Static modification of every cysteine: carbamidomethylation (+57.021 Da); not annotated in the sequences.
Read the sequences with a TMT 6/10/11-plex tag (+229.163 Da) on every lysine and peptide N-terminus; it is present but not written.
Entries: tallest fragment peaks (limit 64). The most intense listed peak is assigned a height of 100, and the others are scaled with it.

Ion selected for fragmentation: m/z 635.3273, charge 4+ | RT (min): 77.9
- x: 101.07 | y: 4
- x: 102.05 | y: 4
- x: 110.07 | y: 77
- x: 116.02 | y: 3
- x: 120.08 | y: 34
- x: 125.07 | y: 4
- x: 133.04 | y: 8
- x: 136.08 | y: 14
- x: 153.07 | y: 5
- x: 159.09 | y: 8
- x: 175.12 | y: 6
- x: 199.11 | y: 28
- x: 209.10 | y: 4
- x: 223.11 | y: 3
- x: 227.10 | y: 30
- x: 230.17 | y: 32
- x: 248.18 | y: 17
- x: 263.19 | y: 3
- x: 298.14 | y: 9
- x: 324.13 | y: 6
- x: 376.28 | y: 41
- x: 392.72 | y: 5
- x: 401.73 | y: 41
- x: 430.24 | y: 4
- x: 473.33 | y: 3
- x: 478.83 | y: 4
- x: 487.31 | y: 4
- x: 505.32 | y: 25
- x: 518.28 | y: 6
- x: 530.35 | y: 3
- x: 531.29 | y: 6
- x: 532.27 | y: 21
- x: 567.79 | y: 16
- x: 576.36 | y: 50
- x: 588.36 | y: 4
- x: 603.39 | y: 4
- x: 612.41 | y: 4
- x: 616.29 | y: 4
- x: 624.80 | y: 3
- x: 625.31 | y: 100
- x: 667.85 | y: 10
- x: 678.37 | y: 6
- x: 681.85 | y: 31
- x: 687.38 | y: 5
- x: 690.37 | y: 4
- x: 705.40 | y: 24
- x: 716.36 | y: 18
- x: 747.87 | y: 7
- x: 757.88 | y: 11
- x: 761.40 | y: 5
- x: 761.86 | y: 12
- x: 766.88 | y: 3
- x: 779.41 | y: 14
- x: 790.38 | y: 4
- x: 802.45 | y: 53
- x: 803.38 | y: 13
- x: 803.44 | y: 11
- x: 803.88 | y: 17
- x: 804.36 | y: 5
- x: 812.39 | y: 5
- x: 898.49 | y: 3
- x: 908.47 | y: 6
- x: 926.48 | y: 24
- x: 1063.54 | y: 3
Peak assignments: y1 +K 376.28 | y2 +E 505.32 | y3 +A 576.36 | y4 +E 705.40 | y5 +P 802.45 | y5(2+) 401.73 | b4 678.37 | b5 +T 779.41 | b6 +F 926.48 | b7 +H 1063.54 | b7(2+) 532.27 | b8(2+) +A 567.79 | b9(2+) +D 625.31 | b10(2+) +L 681.85 | b11(2+) +C 761.86 | b12(2+) +T 812.39 | y2-H2O 487.31 | y4-H2O 687.38 | y5-H2O(2+) 392.72 | b5-H2O 761.40 | b6-H2O 908.47 | b12-H2O(2+) 803.38 | a6 898.49 | int(PE-CO) 199.11 | int(HA) 209.10 | int(PE) 227.10 | int(PEA) 298.14 | int(HAD) 324.13 | immonium E 102.05 | immonium H 110.07 | immonium F 120.08 | immonium C(cam) 133.04 | tag ion 230.17 | b12-H2O(2+) isotope 803.88
Possible peptides:
1) AETFTFHADLCTLPEAEK (confidence 0.99)
Elemental formula: C108[13C]8H178N24[15N]2O35S
Intensity explained: 80%
Cleavages seen: 14 of 17
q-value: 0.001
Source protein: Albumin (ALB, P49822)
Residues: 528-545
Taxon: Canis lupus
Termini: one end was not made by the enzyme
Stretches of unproven order: A1-F4

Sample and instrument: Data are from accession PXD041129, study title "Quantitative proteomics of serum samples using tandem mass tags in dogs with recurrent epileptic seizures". The sample was taken from Canis lupus. Sample conditions: material: serum. Proteolysis was carried out with trypsin. These spectra were measured on Q Exactive.